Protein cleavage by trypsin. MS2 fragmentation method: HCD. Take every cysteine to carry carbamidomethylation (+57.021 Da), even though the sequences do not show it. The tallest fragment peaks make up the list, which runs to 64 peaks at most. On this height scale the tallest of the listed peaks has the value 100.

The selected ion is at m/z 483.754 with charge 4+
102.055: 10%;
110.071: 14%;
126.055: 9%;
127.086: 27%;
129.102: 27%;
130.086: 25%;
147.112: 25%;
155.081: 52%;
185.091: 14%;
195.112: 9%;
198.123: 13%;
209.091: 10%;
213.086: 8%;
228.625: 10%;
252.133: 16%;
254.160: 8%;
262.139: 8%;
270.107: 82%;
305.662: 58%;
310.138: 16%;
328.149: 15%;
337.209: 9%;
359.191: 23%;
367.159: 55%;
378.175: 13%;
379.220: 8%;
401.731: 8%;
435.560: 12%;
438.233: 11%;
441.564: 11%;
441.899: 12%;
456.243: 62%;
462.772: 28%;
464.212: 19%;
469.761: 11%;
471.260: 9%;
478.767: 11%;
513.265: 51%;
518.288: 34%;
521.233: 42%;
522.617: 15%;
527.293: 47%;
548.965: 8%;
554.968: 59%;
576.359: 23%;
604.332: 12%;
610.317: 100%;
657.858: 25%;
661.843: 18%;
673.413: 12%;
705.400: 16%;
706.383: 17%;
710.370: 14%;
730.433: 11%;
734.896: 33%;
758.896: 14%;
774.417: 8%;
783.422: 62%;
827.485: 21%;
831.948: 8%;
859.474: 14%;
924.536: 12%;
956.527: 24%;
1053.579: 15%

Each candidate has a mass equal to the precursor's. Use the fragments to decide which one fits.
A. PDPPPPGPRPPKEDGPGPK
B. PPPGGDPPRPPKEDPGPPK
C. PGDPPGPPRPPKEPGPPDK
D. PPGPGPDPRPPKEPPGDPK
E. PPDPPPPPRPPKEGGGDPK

C.

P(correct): 99%
Ions assigned: 147.112 y1; 262.139 y2; 359.191 y3; 456.243 y4; 228.625 y4^2; 513.265 y5; 610.317 y6; 305.662 y6^2; 657.858 y12^2; 706.383 y13^2; 471.260 y13^3; 734.896 y14^2; 783.422 y15^2; 522.617 y15^3; 831.948 y16^2; 554.968 y16^3; 155.081 b2; 270.107 b3; 367.159 b4; 464.212 b5; 521.233 b6; 661.843 b13^2; 441.564 b13^3; 710.370 b14^2; 129.102 y1-H2O; 130.086 y1-NH3; 438.233 y4-H2O; 774.417 y15-H2O^2; 127.086 a2; 185.091 internal DP-CO; 195.112 internal PP; 213.086 internal DP; 252.133 internal PPG; 254.160 internal PR; 310.138 internal DPP; 576.359 internal PRPPK; 673.413 internal PPRPPK; 705.400 internal PRPPKE; 102.055 imm(E); 441.899 b13^3 13C